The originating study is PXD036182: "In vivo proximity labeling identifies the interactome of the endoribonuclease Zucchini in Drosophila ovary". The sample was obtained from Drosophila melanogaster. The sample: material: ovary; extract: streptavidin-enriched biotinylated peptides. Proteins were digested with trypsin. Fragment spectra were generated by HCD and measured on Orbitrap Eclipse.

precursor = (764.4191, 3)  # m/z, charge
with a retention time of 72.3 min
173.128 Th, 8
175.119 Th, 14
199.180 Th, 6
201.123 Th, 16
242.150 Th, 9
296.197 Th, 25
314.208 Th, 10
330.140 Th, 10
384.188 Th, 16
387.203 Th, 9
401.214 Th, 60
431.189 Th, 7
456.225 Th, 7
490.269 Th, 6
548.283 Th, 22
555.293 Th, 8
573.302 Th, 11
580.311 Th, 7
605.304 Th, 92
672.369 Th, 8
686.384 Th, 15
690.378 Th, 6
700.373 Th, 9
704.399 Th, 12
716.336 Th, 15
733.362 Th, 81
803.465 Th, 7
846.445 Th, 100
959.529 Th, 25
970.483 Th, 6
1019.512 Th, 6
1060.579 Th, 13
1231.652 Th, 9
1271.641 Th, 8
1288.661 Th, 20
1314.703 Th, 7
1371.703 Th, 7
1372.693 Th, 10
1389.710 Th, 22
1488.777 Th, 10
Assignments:
846.445 y7+
605.304 y5+
733.362 y6+
401.214 y3+
296.197 b3-H2O+
959.529 y8+
548.283 y4+
1389.710 y13+
1288.661 y12+
384.188 y3-NH3+
201.123 b2+
716.336 y6-NH3+
686.384 b7-H2O+
175.119 y1+
1060.579 y9+
704.399 b7+
314.208 b3+
330.140 internal TGGN
1372.693 y13-NH3+
1488.777 y14+
242.150 internal LQ
173.128 a2+
1271.641 y12-NH3+
1371.703 y13-H2O+
1314.703 b14-H2O+
431.189 internal GFPE
803.465 b8+
Leading candidate: LSLFGSVVVTGGNTLLQGFPER [very high, 99%]
PTMs: none | Chemical formula: C104H167N27O31 | Calculated mass: 2290.2321 Da | Share of listed intensity explained: 87% | Species: Drosophila melanogaster | Neutral mass: 2290.235 Da | Residues whose order the peaks leave open: L1-S2, F4-V7, G11-N13, P20-E21